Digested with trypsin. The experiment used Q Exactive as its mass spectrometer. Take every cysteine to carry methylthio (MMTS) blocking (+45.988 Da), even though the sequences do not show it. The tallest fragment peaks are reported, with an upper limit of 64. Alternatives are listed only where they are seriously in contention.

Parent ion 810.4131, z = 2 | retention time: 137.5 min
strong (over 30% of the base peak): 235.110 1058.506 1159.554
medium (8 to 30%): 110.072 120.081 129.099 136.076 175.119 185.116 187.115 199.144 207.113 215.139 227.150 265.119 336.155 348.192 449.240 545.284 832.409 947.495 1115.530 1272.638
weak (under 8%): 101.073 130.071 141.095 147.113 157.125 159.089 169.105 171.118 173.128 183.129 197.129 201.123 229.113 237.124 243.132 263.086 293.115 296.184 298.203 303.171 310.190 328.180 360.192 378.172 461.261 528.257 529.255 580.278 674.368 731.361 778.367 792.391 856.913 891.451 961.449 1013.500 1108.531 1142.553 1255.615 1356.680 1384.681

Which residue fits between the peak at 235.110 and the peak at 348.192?
Gap 113.082: leucine or isoleucine (L/I), residue mass 113.084.

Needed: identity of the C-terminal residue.
R, arginine.

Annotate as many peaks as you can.
175.119 [y1]; 545.284 [y4]; 731.361 [y5]; 832.409 [y6]; 961.449 [y7]; 1058.506 [y8]; 1159.554 [y9]; 580.278 [y9^2+]; 1272.638 [y10]; 235.110 [b2]; 348.192 [b3]; 528.257 [y4-17]; 1255.615 [y10-17]; 207.113 [a2]; 197.129 [internal LT-18]; 215.139 [internal LT]; 136.076 [immonium Y]

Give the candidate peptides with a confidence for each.
YAILTPETWPSWR
Match probability: 0.99
Apparently also in the isolation window: EYISLLEAQLENHLQTASSER (3+, m/z 811.08): 293.115 [b2]; 778.367 [y7]; 891.451 [y8]; 1142.553 [y10]; 1384.681 [y12]